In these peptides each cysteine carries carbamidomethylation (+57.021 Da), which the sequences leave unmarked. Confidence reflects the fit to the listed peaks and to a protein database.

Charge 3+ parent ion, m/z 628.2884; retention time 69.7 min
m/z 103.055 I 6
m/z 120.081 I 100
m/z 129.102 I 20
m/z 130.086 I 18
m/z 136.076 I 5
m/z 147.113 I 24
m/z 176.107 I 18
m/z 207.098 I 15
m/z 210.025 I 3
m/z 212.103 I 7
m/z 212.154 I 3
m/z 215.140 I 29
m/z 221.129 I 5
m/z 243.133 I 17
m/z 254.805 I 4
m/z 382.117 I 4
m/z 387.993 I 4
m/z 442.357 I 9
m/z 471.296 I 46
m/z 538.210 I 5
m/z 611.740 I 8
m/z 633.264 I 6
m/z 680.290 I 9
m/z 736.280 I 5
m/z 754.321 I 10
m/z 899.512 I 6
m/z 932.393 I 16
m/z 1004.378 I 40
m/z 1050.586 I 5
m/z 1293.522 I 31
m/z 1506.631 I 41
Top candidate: FTNLNNFDAFAVNMVK + a calcium ion in place of two protons (+37.947 Da) (site open)
Confidence: very low
Observed mass: 1881.843 Da
Interpreted peaks: [(120.08, "immonium F"), (1506.63, "b13"), (1004.38, "b8"), (1293.52, "b11"), (147.11, "y1"), (129.10, "y1-H2O"), (130.09, "y1-NH3"), (221.13, "a2")]

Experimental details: Proteins were cut into peptides with trypsin. Data were collected on Q Exactive.